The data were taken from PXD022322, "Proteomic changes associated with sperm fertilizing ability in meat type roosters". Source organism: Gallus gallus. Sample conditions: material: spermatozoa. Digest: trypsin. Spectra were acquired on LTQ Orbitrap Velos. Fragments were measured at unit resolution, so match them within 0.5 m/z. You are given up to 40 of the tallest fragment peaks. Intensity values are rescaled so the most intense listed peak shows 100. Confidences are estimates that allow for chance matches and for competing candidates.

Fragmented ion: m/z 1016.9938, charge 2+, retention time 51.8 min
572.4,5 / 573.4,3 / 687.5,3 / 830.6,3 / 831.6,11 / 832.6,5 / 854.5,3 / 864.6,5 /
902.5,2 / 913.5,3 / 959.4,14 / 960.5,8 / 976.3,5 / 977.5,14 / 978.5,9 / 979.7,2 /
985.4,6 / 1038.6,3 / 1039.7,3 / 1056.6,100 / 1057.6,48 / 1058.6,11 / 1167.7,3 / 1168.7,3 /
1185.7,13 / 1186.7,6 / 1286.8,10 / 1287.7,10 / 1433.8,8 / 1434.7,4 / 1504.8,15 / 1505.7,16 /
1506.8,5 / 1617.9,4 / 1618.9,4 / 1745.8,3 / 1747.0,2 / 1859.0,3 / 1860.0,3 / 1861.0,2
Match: C[Propionamide]IGAIAM[Oxidation]TEPGAGSDLQGVR
Estimated probability: 70%
Neutral mass: 2031.973 Da
Assignments: 687.5 (y6+); 830.6 (b8-H2O+); 831.6 (y8+); 832.6 (y8+ 13C); 864.6 (y18-H2O++); 902.5 (y9+); 959.4 (b9-H2O+); 977.5 (b9+); 978.5 (b9+ 13C); 1038.6 (y11-H2O+); 1056.6 (y11+); 1057.6 (y11+ 13C); 1167.7 (y12-H2O+); 1168.7 (y12-NH3+); 1185.7 (y12+); 1186.7 (y12+ 13C); 1286.8 (y13+); 1433.8 (y14+); 1434.7 (y14+ 13C); 1504.8 (y15+); 1505.7 (y15+ 13C); 1617.9 (y16+); 1618.9 (y16+ 13C)